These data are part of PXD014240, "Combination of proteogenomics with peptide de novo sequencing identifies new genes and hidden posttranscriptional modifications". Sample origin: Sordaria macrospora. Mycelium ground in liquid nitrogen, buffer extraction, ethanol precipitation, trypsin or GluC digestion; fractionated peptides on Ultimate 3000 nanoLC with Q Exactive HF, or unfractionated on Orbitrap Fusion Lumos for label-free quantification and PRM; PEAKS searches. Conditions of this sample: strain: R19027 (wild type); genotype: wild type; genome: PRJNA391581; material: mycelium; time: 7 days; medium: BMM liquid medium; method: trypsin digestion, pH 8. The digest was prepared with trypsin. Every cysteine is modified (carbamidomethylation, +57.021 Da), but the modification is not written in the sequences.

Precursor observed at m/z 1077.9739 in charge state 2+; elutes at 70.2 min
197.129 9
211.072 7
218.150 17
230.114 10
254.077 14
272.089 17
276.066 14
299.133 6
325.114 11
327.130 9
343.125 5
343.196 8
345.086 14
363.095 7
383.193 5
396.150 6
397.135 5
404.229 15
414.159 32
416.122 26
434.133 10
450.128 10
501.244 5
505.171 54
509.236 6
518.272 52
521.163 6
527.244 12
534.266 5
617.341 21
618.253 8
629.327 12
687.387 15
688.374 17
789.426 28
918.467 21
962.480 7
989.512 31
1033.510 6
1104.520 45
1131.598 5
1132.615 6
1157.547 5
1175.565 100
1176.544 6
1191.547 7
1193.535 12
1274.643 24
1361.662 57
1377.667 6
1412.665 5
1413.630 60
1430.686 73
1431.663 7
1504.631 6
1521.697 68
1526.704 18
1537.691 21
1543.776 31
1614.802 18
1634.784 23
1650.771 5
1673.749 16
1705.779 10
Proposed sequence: unassigned
Precursor neutral mass: 2153.933 Da